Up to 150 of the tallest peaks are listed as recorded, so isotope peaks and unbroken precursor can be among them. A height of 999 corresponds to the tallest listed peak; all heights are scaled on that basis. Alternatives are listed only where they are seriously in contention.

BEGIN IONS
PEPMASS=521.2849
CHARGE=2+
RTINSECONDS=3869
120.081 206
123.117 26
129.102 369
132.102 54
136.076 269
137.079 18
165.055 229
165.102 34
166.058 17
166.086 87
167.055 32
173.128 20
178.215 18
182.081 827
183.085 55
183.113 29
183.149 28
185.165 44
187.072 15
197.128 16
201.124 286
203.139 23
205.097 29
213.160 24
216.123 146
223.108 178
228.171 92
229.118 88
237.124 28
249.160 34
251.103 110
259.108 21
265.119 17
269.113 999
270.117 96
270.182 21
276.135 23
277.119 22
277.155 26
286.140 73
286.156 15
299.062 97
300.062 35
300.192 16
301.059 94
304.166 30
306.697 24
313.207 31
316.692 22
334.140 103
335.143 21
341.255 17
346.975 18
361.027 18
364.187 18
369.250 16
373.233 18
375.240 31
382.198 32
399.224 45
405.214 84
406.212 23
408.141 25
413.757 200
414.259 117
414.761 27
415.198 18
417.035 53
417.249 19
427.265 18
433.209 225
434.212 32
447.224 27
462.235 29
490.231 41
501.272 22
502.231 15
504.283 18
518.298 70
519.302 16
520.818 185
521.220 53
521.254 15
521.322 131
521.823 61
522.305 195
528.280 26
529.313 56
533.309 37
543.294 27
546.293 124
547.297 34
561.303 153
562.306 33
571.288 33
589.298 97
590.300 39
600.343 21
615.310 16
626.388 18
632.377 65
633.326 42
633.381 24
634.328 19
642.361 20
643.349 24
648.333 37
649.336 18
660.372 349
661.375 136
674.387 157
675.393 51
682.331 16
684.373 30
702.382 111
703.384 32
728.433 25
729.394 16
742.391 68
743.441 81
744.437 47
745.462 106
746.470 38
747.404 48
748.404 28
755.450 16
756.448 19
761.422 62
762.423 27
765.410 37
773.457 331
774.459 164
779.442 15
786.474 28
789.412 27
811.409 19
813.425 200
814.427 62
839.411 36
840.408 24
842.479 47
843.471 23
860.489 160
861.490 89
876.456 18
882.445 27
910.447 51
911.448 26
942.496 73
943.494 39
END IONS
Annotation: 120.081 [imm F], 136.076 [imm Y], 137.079 [imm Y 13C], 173.128 [internal IS-CO], 182.081 [y1], 183.085 [y1 13C], 183.113 [internal IS-H2O], 185.165 [internal VI-CO], 187.072 [internal GE], 201.124 [internal IS], 205.097 [internal FG], 213.160 [internal VI], 228.171 [b2], 229.118 [internal EV], 251.103 [y2-H2O], 269.113 [y2], 270.117 [y2 13C], 286.140 [internal GEV], 300.192 [internal VIS], 334.140 [internal FGE], 335.143 [internal FGE 13C], 364.187 [y3-H2O], 375.240 [b3], 382.198 [y3], 399.224 [internal GEVI], 433.209 [internal FGEV], 434.212 [internal FGEV 13C], 462.235 [internal KFGE], 533.309 [a5], 543.294 [b5-H2O], 561.303 [b5], 562.306 [b5 13C], 632.377 [a6], 633.381 [a6 13C], 642.361 [b6-H2O], 643.349 [b6-NH3], 660.372 [b6], 661.375 [b6 13C], 745.462 [a7], 746.470 [a7 13C], 755.450 [b7-H2O], 773.457 [b7], 774.459 [b7 13C], 842.479 [b8-H2O], 860.489 [b8], 861.490 [b8 13C], 942.496 [y8], 943.494 [y8 13C]
Leading candidate: VKFGEVISY
Estimated probability: 0.99
Next best: nothing close
Chemical formula: C50H76N10O14
Precursor mass error: +1.0 ppm
Cleavages seen: 7 of 8
Protein match: Methylated-DNA--protein-cysteine methyltransferase (MGMT, P16455)
Residues: 106-114
Residues whose order the peaks leave open: G4-E5

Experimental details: Species sampled: Homo sapiens. Sample conditions: extract: HLA-I bound peptides (immunoprecipitation). These peptides were analyzed without prior protease digestion. Fragment spectra were generated by HCD and measured on Orbitrap Fusion Lumos.